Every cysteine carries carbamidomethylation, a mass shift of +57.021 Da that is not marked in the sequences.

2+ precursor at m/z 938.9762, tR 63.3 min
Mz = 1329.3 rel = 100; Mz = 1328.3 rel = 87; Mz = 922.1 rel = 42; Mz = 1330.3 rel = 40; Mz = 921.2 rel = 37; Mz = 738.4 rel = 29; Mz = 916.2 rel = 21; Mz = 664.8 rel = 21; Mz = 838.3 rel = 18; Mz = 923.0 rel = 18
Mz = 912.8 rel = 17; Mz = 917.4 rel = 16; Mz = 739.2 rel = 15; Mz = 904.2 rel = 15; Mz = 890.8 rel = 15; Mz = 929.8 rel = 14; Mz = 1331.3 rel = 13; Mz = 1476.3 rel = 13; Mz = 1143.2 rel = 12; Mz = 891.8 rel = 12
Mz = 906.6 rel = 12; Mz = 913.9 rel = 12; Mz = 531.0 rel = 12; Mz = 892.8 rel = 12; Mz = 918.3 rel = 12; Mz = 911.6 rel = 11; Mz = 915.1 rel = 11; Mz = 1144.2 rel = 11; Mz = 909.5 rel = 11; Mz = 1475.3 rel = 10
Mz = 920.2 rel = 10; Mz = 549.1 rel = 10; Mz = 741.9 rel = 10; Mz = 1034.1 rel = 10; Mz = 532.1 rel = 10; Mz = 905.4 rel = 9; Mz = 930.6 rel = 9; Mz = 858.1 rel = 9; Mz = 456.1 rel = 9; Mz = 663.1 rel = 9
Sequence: SNSLFPYELQEITHAK
Probability correct: 90%
Mods: none
Mass error: +0.6 ppm
Intensity explained: 9%
Bond coverage: 3 of 15
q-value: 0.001
Precursor neutral mass: 1875.938 Da
Order not shown by the fragments: S1-L4, P6-I12, T13-K16
Marked peaks:
| m/z | ion |
|---|---|
| 456.1 | y4 |
| 549.1 | b5 |
| 664.8 | y11++ |
| 738.4 | y12++ |

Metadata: Cleaved with trypsin. These are CID spectra. Fragments were measured at unit resolution, so match them within 0.5 m/z.